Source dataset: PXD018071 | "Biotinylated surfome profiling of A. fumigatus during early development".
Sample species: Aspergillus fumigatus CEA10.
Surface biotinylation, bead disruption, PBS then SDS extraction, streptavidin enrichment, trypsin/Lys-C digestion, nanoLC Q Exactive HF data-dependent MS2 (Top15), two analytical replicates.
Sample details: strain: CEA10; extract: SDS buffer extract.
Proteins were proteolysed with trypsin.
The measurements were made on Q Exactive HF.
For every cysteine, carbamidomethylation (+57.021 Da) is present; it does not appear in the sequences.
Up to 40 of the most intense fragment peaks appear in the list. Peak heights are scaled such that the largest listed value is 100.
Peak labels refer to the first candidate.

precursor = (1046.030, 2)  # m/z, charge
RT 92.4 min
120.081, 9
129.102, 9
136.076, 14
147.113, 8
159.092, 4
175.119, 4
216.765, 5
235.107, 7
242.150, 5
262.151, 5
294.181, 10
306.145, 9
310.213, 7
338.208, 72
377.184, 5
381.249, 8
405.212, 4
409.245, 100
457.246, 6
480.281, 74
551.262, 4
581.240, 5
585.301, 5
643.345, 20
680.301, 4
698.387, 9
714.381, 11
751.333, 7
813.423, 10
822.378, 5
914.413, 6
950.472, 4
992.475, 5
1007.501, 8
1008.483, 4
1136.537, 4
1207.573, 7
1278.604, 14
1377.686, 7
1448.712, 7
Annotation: 147.113 y1 +K; 294.181 y2 +F; 457.246 y3 +Y; 585.301 y4 +Q; 698.387 y5 +L; 950.472 y7 +HD; 1007.501 y8 +G; 1136.537 y9 +E; 1207.573 y10 +A; 1278.604 y11 +A; 1377.686 y12 +V; 1448.712 y13 +A; 338.208 b3 +(-17.03)-QLL; 409.245 b4 +A; 480.281 b5 +A; 643.345 b6 +Y; 714.381 b7 +A; 129.102 y1-H2O; 310.213 a3; 381.249 a4; 235.107 internal AY; 242.150 internal LQ; 306.145 internal AAY; 377.184 internal AAYA; 405.212 internal LQY; 120.081 F immonium; 136.076 Y immonium
Rank 1: (-17.03)-QLLAAYAVAAEGHDLQYFK
Probability: 99%
PTMs: cyclisation to pyroglutamate on the N-terminus | Elemental formula: C98H143N23O28 | Intensity explained: 87% | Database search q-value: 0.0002 | Source protein: Uncharacterized protein (KXV57_005628, A0A8H4IH11) | Protein positions: 238-256 | Species: Aspergillus fumigatus | Precursor neutral mass: 2090.045 Da